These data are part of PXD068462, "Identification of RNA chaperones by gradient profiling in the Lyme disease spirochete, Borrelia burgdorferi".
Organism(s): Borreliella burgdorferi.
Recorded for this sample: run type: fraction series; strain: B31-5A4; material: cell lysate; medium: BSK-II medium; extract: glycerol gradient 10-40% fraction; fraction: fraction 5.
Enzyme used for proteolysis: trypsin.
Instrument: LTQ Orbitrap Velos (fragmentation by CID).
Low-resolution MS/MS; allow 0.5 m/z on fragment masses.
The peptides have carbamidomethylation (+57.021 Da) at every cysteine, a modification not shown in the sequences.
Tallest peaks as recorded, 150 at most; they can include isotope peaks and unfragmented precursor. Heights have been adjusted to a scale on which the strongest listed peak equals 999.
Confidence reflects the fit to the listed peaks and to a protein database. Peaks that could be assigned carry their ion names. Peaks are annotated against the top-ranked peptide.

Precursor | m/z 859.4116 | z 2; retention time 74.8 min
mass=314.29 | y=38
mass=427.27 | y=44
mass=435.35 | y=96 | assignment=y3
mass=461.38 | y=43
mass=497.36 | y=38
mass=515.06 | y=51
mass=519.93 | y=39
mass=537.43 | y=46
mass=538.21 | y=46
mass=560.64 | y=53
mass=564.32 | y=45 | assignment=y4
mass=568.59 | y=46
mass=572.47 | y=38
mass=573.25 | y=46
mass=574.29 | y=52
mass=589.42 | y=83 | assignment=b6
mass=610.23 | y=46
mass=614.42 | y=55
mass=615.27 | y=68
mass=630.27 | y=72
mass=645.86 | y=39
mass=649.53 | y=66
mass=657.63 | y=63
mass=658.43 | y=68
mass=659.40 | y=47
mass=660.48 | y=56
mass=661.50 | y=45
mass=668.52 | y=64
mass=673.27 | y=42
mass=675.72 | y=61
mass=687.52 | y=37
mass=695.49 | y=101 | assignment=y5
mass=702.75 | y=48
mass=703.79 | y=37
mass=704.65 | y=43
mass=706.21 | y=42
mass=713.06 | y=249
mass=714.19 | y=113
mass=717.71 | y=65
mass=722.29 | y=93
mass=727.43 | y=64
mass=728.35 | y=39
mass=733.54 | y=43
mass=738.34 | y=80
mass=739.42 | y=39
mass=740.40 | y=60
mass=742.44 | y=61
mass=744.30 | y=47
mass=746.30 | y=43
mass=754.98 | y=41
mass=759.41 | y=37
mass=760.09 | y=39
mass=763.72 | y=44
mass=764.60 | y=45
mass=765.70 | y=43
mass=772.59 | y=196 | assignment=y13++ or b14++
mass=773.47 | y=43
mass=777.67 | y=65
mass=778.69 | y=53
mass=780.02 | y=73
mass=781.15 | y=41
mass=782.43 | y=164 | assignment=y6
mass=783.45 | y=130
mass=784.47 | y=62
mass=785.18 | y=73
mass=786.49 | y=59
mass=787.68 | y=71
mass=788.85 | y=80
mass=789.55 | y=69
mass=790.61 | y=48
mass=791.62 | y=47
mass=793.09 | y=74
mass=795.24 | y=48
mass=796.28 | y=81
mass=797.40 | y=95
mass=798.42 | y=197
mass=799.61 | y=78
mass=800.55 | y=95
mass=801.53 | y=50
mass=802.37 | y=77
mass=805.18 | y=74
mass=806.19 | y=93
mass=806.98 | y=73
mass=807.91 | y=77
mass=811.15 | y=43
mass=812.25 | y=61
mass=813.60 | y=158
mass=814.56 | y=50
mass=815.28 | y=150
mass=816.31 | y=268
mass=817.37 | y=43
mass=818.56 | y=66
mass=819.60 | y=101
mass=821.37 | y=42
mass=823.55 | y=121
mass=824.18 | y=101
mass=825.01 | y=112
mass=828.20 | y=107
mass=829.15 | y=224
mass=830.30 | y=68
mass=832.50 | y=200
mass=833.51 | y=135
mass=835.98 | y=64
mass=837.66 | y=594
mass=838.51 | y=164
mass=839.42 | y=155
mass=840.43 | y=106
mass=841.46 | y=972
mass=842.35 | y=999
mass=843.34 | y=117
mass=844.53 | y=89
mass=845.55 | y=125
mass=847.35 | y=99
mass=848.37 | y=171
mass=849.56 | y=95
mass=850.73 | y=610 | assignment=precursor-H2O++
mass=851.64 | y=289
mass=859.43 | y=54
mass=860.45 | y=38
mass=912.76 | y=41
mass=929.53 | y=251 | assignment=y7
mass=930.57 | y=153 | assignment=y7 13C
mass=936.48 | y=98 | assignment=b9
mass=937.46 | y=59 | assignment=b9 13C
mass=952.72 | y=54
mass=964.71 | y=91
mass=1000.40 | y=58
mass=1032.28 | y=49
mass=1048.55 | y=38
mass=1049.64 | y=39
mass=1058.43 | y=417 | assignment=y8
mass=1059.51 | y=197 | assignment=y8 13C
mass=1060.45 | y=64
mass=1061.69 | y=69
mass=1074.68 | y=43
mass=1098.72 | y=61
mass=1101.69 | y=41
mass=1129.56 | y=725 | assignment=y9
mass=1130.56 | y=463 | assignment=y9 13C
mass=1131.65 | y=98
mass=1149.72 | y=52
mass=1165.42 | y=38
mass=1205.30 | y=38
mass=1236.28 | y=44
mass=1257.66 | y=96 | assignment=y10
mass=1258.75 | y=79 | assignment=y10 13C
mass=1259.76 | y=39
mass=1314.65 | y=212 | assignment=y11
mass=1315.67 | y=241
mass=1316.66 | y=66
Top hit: SSTQGKAEFSMEFLR (confidence 0.99)
Modified residues: none
Cleavages seen: 9 of 14
Protein match: Elongation factor G 1 (fusA, O30913)
Protein positions: 657-671
Measured neutral mass: 1716.809 Da
Order not fixed by the main ion series: S1-Q4, F13-R15